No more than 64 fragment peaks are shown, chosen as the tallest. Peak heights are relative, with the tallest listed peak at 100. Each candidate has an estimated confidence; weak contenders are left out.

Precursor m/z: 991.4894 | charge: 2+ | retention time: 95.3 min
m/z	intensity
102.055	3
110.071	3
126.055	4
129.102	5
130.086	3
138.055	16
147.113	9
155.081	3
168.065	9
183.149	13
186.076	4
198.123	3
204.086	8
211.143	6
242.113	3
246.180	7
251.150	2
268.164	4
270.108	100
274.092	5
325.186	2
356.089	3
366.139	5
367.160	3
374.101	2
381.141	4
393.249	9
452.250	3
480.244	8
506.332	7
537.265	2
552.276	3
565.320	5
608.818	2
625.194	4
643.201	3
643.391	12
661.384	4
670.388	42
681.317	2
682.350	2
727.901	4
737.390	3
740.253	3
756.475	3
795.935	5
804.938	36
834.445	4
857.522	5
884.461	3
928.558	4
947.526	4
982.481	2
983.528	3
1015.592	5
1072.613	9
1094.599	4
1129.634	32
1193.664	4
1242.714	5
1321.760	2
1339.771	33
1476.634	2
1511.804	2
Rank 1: C(+39.99)TEPGDPLGGSATIHLFVK
Conf.: favoured
Close rivals: none
Measured neutral mass: 1980.964 Da
Interpreted peaks: y1 +K 147.113, y2 +V 246.180, y3 +F 393.249, y4 +L 506.332, y5 +H 643.391, y6 +I 756.475, y7 +T 857.522, y8 +A 928.558, y9 +S 1015.592, y10 +G 1072.613, y11 +G 1129.634, y11++ 565.320, y12 +L 1242.714, y13 +P 1339.771, y13++ 670.388, y14++ +D 727.901, y15 +G 1511.804, y16++ +P 804.938, b3 +C(+39.99)TE 374.101, b6 +PGD 643.201, b7 +P 740.253, b15 1476.634, y1-H2O 129.102, y1-NH3 130.086, y13-H2O 1321.760, y13-H2O++ 661.384, y16-H2O++ 795.935, b3-H2O 356.089, b6-H2O 625.194, precursor-H2O++ 982.481, internal PG 155.081, internal PL-CO 183.149, internal PL 211.143, internal IH 251.150, internal PLG 268.164, internal PGD 270.108, internal PLGG 325.186, internal PGDP 367.160, internal PGDPL 480.244, internal PGDPLG 537.265, imm(E) 102.055, imm(H) 110.071

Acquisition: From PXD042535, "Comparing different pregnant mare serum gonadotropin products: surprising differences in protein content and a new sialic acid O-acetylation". This one is from Equus caballus. The study compares the protein composition and the site-specific N-glycosylation of four commercial pregnant mare serum gonadotropin (equine chorionic gonadotropin) products by proteomics. Each product is one run, analysed for protein identification and glycopeptides. Sample conditions: material: pregnant mare serum gonadotropin product; product: company D. Proteins were proteolysed with trypsin. Instrument used: Q Exactive.